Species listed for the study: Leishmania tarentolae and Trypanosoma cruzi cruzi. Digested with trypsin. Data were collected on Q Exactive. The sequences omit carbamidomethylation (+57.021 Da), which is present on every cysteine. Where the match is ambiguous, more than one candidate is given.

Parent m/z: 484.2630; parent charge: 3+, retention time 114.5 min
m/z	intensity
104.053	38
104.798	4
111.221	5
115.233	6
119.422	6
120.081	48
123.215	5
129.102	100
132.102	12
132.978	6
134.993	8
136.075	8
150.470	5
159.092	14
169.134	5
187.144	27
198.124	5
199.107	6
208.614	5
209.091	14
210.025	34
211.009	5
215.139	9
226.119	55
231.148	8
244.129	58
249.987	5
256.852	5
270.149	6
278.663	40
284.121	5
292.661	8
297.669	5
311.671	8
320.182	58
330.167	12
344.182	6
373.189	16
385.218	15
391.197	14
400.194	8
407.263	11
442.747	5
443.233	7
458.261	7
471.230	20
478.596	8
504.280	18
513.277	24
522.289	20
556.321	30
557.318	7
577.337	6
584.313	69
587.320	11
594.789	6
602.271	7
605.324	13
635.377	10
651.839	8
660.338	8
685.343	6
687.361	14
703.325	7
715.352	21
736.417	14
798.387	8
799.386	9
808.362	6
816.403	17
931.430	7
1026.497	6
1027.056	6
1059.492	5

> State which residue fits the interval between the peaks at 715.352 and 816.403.
The peaks are 101.051 apart, matching threonine (T) with residue mass 101.048.

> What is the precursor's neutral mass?
1449.767 Da. Working: subtract the proton mass 1.00728 from the m/z, then multiply by 3.

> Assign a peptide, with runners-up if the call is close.
IDRQAMTLDKFL
Chance of being right: 99%

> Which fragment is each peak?
104.053 -> immonium M, 120.081 -> immonium F, 132.102 -> y1, 292.661 -> b5(2+), 330.167 -> int. TLD, 385.218 -> b3, 391.197 -> int. DKF, 400.194 -> b7-17(2+), 407.263 -> y3, 458.261 -> int. TLDK, 471.230 -> int. DRQA, 504.280 -> y4-18, 513.277 -> b4, 522.289 -> y4, 556.321 -> a5, 584.313 -> b5, 635.377 -> y5, 651.839 -> b11-17(2+), 660.338 -> b11(2+), 687.361 -> a6, 715.352 -> b6, 736.417 -> y6, 798.387 -> b7-18, 799.386 -> b7-17, 816.403 -> b7, 1026.497 -> b9-18

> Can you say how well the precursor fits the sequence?
Theoretical m/z 484.2623; mass error +1.5 ppm.

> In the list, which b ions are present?
b3, b4, b5, b6, b7 and b11.

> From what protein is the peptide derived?
Uncharacterized protein (C4B63_21g41, A0A2V2VGP1, Trypanosoma cruzi), residues 175 to 186 (not unique: other genes encoding it, 2).